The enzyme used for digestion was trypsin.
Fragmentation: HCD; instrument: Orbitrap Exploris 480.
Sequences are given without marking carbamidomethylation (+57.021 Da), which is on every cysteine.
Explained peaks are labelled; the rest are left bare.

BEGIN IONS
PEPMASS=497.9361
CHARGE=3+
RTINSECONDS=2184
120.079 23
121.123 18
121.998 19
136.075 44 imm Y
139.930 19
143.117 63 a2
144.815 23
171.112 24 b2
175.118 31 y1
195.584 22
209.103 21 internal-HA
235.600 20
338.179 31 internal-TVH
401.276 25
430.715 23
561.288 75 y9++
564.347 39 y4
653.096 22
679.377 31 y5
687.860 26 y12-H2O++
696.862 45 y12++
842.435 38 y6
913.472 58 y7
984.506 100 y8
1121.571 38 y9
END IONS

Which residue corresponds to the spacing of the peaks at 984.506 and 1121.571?
Gap: 137.065 | Match: histidine (H) | Residue mass: 137.059

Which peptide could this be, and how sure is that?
{"VATVHAAYDYLLR": "99%"}

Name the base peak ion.
For m/z 984.506, the assignment is y8: the last 8 residues (AAYDYLLR), charge 1+.